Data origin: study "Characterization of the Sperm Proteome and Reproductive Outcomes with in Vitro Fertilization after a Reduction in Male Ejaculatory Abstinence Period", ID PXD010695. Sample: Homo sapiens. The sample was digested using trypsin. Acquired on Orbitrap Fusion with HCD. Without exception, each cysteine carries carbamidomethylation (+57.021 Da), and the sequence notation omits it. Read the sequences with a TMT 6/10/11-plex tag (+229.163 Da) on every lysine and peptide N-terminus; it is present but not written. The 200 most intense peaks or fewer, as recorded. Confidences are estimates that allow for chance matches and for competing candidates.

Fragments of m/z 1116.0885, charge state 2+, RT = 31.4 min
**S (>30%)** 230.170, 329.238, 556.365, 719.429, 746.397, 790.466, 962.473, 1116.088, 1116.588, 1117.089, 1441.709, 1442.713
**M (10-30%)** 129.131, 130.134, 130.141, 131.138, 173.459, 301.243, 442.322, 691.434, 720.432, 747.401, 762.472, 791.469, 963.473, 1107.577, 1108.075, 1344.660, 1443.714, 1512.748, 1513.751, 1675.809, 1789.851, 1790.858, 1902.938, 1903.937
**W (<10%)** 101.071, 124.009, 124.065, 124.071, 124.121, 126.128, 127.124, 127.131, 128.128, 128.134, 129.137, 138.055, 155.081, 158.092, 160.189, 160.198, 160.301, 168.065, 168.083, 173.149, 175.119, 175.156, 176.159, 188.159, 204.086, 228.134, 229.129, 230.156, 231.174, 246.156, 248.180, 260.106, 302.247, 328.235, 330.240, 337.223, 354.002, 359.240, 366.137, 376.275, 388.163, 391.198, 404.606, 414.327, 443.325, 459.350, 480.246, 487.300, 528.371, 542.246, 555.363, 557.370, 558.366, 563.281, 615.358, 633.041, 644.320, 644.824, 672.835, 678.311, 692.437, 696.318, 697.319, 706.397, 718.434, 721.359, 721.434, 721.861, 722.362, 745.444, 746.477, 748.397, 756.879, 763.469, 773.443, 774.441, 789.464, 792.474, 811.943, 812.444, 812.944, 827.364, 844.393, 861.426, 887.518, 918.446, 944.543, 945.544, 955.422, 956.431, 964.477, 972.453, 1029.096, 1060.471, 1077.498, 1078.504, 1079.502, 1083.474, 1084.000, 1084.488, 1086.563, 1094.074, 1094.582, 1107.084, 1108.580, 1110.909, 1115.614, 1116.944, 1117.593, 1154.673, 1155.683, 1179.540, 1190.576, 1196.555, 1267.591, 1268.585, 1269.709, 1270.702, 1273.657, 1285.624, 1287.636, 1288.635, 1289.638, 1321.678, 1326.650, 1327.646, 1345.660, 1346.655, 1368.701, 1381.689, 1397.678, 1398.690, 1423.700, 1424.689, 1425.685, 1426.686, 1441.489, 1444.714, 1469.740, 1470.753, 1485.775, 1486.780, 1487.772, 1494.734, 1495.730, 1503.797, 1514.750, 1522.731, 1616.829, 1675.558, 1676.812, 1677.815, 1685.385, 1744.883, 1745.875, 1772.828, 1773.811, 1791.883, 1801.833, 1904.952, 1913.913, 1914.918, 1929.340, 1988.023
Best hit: VLNYAPGPLDTDMQQLAR
Conf.: very high
Runners-up: none found
Calculated monoisotopic mass: 2230.1619 Da
Error: +0.2 ppm
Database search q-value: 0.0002
Protein: Sepiapterin reductase (SPR, P35270)
Protein positions: 193-210
Protein's organism: Homo sapiens
Order not fixed by the main ion series: none
Annotated peaks: 101.07 imm(Q), 126.13 reporter ion, 127.12 reporter ion, 127.13 reporter ion, 128.13 reporter ion, 128.13 reporter ion, 129.13 reporter ion, 129.14 reporter ion, 130.13 reporter ion, 130.14 reporter ion, 131.14 reporter ion, 155.08 internal PG, 158.09 y1-NH3, 175.12 y1, 228.13 internal LN, 229.13 y2-NH3, 230.17 intact tag, 231.17 intact tag iso1, 246.16 y2, 260.11 internal MQ, 301.24 a1, 302.25 a1 iso1, 329.24 b1, 330.24 b1 iso1, 359.24 y3, 388.16 internal MQQ, 391.20 internal LNY, 414.33 a2, 442.32 b2, 443.33 b2 iso1, 480.25 internal PGPLD, 487.30 y4, 528.37 a3, 542.25 internal PLDTD, 556.37 b3, 557.37 b3 iso1, 615.36 y5, 644.32 y11++, 644.82 y11++ iso1, 672.84 y12++, 691.43 a4, 692.44 a4 iso1, 719.43 b4, 720.43 b4 iso1, 721.36 y13++, 721.43 b4 iso2, 721.86 y13++ iso1, 722.36 y13++ iso2, 746.40 y6, 747.40 y6 iso1, 756.88 y14++, 762.47 a5, 763.47 a5 iso1, 773.44 b5-NH3, 774.44 b5-NH3 iso1, 790.47 b5, 791.47 b5 iso1, 792.47 b5 iso2, 844.39 y7-NH3, 861.43 y7, 887.52 b6, 944.54 b7, 945.54 b7 iso1, 962.47 y8, 963.47 y8 iso1, 964.48 y8 iso2, 1060.47 y9-NH3, 1077.50 y9, 1078.50 y9 iso1, 1079.50 y9 iso2, 1107.08 precursor-H2O++, 1107.58 precursor-NH3++, 1108.08 precursor-NH3++ iso1, 1108.58 precursor-NH3++ iso2, 1116.09 precursor++, 1116.59 precursor++ iso1, 1117.09 precursor++ iso2, 1117.59 precursor++ iso3, 1154.67 b9, 1155.68 b9 iso1, 1190.58 y10, 1269.71 b10, 1270.70 b10 iso1, 1287.64 y11, 1288.64 y11 iso1, 1289.64 y11 iso2, 1326.65 y12-H2O, 1327.65 y12-H2O iso1, 1344.66 y12, 1345.66 y12 iso1, 1346.66 y12 iso2, 1423.70 y13-H2O, 1424.69 y13-NH3, 1425.69 y13-NH3 iso1, 1426.69 y13-NH3 iso2, 1441.71 y13, 1442.71 y13 iso1, 1443.71 y13 iso2, 1444.71 y13 iso3, 1485.78 b12, 1486.78 b12 iso1, 1487.77 b12 iso2, 1494.73 y14-H2O, 1495.73 y14-H2O iso1, 1512.75 y14, 1513.75 y14 iso1, 1514.75 y14 iso2, 1616.83 b13, 1675.81 y15, 1676.81 y15 iso1, 1677.82 y15 iso2, 1744.88 b14, 1745.88 b14 iso1, 1772.83 y16-NH3, 1789.85 y16, 1790.86 y16 iso1, 1902.94 y17, 1903.94 y17 iso1, 1904.95 y17 iso2